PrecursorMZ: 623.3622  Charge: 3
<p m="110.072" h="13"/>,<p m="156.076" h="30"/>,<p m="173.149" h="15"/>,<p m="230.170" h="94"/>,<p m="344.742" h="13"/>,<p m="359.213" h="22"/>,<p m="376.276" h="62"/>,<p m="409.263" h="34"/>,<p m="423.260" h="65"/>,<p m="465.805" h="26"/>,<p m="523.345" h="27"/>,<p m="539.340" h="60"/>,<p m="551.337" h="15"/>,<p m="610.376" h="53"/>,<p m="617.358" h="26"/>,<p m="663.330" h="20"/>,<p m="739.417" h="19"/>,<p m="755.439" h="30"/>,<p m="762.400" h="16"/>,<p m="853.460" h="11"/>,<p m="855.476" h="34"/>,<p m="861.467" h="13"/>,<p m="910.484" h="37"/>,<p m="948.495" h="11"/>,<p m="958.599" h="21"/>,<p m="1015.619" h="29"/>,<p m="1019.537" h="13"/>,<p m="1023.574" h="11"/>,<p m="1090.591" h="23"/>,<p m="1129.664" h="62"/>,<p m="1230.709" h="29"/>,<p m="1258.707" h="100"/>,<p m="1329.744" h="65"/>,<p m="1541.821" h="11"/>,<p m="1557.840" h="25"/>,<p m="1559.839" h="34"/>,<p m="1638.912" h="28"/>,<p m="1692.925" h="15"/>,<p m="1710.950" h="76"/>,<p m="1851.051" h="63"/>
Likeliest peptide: [TMT6plex]-EK[TMT6plex]ELGNEAYK[TMT6plex]
Estimated probability: 99%
Molecular formula: C75[13C]12H141N16[15N]3O25
Calculated monoisotopic mass: 1867.0660 Da
Mass error: -0.6 ppm
Bonds covered: 8 of 9
Measured neutral mass: 1867.065 Da
Annotated peaks: y1 = 376.276, y2 = 539.340, y3 = 610.376, y4 = 739.417, y5 = 853.460, y6 = 910.484, y7 = 1023.574, y9++ = 755.439, b1 = 359.213, b3++ = 423.260, b4 = 958.599, b5 = 1015.619, b6 = 1129.664, b7 = 1258.707, b8 = 1329.744, a7 = 1230.709, parent-H2O+++ = 617.358, intact tag = 230.170

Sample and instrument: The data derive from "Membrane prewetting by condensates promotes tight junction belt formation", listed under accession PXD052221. Sample from Canis lupus familiaris. Conditions of this sample: strain: MDCK-II. Protease for the digest: trypsin. Instrument: Orbitrap Fusion Lumos.